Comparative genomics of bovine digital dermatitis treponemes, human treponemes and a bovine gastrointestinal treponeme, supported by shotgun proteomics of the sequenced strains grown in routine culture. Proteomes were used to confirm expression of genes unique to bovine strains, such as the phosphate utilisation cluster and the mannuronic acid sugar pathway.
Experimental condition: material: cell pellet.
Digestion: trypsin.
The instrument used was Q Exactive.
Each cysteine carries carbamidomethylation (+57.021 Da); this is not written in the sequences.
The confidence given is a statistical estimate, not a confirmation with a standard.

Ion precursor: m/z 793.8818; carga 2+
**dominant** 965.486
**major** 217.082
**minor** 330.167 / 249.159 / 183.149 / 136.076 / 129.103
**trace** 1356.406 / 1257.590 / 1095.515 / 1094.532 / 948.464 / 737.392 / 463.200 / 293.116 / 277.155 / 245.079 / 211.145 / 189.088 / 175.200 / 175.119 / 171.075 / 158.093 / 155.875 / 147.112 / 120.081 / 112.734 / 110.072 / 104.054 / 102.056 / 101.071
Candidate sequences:
#1 TDLYEPMSFLQSR (firm)
Formula: C70H107N17O23S | Theoretical neutral mass: 1585.7446 Da | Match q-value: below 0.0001 | Residues whose order the peaks leave open: T1-D2, P6-M7, S8-S12
Ion assignments: 175.119 (y1) | 737.392 (y6) | 965.486 (y8) | 1094.532 (y9) | 1257.590 (y10) | 217.082 (b2) | 330.167 (b3) | 158.093 (y1-NH3) | 948.464 (y8-NH3) | 189.088 (a2) | 249.159 (int LY-CO) | 277.155 (int LY) | 463.200 (int PMSF) | 101.071 (imm Q) | 102.056 (imm E) | 104.054 (imm M) | 120.081 (imm F) | 136.076 (imm Y)